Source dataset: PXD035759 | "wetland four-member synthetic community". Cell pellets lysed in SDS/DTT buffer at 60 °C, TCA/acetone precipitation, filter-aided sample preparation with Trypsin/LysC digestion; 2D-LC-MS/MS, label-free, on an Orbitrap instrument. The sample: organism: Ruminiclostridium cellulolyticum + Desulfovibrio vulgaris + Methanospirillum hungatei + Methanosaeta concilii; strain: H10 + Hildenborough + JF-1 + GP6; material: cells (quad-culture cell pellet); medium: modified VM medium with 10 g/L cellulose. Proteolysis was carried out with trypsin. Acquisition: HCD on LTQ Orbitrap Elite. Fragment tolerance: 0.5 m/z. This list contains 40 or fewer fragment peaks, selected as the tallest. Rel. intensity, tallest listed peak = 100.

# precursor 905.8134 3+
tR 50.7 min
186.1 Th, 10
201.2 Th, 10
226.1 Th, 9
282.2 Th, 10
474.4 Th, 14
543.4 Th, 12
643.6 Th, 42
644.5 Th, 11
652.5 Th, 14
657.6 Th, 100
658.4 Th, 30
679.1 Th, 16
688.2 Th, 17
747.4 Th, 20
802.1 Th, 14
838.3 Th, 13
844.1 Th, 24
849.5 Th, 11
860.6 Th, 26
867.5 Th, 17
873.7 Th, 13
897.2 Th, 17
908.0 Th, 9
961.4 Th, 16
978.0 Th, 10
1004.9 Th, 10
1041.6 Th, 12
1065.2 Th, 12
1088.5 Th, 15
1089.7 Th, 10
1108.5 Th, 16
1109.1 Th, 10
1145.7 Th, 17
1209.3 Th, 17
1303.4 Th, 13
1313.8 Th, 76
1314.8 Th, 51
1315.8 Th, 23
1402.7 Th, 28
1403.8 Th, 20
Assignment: VTVQDTTKPVM[Oxidation]SVPQDIISEATAIR
Estimated confidence: high
Chemical formula: C116H199N31O41S
Error: +0.9 ppm
Matched intensity: 56%
Bond coverage: 8 of 24
Source protein: Type 3a cellulose-binding domain protein (Ccel_1491, B8I218)
Observed mass: 2714.418 Da
Peak assignments: y12^2 (657.6), y12 (1313.8), y12 M+1 (1314.8), b12-H2O^2 (643.6), b13 (1402.7), y8 (860.6), y7 (747.4), b13 M+1 (1403.8), y10 (1088.5), b12^2 (652.5), y16^2 (873.7), b5 (543.4), a10 (1041.6), y10 M+1 (1089.7), b3-H2O (282.2), b2 (201.2)